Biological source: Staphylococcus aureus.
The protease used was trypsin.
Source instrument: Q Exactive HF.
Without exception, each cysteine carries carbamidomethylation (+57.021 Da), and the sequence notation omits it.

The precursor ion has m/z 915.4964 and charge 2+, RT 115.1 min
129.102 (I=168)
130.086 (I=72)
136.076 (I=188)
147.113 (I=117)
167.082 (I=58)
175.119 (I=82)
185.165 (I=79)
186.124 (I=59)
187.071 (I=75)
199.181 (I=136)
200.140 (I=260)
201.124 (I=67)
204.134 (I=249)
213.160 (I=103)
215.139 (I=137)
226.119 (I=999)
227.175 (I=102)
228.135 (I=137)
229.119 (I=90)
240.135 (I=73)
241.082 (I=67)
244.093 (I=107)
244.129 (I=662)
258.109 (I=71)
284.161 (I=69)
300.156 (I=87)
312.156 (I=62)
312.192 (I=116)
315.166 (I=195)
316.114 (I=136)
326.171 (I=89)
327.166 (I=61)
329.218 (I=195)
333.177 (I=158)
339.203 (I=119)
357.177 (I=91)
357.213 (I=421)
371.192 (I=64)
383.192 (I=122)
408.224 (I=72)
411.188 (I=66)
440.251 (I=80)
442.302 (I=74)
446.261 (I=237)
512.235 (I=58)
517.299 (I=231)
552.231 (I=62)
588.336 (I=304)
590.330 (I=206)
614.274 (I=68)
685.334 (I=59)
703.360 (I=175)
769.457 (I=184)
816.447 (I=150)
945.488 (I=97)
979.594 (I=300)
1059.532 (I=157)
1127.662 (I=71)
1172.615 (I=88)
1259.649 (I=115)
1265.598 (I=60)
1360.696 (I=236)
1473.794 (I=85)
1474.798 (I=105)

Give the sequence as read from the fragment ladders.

The neutral mass is 1828.978 Da for the 2+ precursor at m/z 915.4964.

y ladder, starting at 19.018 for water plus a proton, read from the C-terminus:
y1 147.113: +128.095 = K
y2 204.134: +57.021 = G
y3 333.177: +129.043 = E
y4 446.261: +113.084 = L/I
y5 517.299: +71.038 = A
y6 588.336: +71.037 = A
y7 703.360: +115.024 = D
y8 816.447: +113.087 = L/I
y9 945.488: +129.041 = E
y10 1059.532: +114.044 = N
y11 1172.615: +113.083 = L/I
y12 1259.649: +87.034 = S
y13 1360.696: +101.047 = T
y14 1473.794: +113.098 = L/I
Step from the last y ion to MH+: 356.19 = a stretch that the mass alone does not identify

Starting from a proton (1.007), the b series reads from the N-terminus:
b? 244.129: +243.122 = perhaps D + K, or R + S (order unknown)
b? 357.213: +113.084 = L/I

What the steps support is {243.122}LLTSLNELDAALEGK; they leave the rest open. Each L may be isoleucine.

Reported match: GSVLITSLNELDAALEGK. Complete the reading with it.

- GSV: calculated 243.122, observed 243.122
The whole peptide comes to 1828.978 Da, against 1828.978 measured.

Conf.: almost certain
Assigned peaks: 129.102 (y1-H2O+) | 130.086 (y1-NH3+) | 147.113 (y1+) | 185.165 (int(VL-CO)) | 186.124 (y2-H2O+) | 187.071 (int(DA)) | 199.181 (int(LI-CO)) | 200.140 (int(LN-CO)) | 201.124 (int(SL)) | 204.134 (y2+) | 213.160 (int(VL)) | 215.139 (int(IT)) | 226.119 (b3-H2O+) | 227.175 (int(LI)) | 228.135 (int(LN)) | 229.119 (int(LD)) | 244.093 (int(NE)) | 244.129 (b3+) | 258.109 (int(DAA)) | 300.156 (int(LDA)) | 315.166 (y3-H2O+) | 329.218 (a4+) | 333.177 (y3+) | 339.203 (b4-H2O+) | 357.177 (int(LNE)) | 357.213 (b4+) | 371.192 (int(LDAA)) | 446.261 (y4+) | 517.299 (y5+) | 588.336 (y6+) | 703.360 (y7+) | 816.447 (y8+) | 945.488 (y9+) | 1059.532 (y10+) | 1172.615 (y11+) | 1259.649 (y12+) | 1360.696 (y13+) | 1473.794 (y14+) | 1474.798 (y14+ isotope)